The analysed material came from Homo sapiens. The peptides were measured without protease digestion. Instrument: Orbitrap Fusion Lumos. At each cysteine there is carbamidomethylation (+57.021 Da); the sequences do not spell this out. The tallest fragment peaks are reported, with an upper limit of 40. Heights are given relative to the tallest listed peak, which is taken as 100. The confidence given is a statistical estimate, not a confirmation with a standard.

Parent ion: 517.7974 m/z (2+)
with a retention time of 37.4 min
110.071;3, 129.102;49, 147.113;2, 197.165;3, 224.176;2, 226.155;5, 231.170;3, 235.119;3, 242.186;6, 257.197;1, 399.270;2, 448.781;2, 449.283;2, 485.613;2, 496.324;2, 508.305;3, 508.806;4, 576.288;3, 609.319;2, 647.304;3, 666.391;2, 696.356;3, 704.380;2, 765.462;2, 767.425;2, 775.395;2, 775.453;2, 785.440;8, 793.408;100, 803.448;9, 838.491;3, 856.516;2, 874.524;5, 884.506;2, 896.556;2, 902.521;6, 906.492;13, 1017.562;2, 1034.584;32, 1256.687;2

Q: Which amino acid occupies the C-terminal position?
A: Lysine, written K.

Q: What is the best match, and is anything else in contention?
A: KLPSSFVEK (confidence 99%)

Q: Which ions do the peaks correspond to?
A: y1 (147.113); y5 (609.319); y6 (696.356); y7 (793.408); y8 (906.492); b2 (242.186); y1-H2O (129.102); y7-H2O (775.395); b2-H2O (224.176); parent (1034.584); int(PSSFVE) (647.304)

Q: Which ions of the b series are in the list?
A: b2.